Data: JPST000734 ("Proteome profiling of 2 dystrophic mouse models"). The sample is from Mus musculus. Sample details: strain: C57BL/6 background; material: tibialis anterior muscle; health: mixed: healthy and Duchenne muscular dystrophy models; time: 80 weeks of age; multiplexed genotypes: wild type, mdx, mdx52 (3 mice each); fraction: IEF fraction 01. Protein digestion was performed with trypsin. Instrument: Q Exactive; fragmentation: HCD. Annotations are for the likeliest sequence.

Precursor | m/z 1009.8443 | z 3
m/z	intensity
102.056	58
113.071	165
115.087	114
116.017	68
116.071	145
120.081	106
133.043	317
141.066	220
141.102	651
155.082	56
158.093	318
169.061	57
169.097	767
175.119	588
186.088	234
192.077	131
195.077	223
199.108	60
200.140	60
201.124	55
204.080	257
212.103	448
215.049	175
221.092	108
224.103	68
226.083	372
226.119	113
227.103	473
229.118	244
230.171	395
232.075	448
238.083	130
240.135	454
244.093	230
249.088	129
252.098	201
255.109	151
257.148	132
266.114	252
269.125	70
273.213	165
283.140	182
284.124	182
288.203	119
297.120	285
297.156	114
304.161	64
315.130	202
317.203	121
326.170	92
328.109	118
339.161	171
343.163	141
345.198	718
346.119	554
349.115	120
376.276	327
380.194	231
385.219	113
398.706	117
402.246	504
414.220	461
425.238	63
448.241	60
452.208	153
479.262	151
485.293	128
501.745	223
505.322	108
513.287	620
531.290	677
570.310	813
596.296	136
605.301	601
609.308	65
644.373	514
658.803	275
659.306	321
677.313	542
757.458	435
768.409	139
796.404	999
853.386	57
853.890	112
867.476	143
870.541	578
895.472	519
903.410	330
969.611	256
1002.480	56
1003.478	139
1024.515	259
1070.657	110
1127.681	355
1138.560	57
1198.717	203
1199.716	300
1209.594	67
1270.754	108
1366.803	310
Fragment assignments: none made
What it could be: no confident match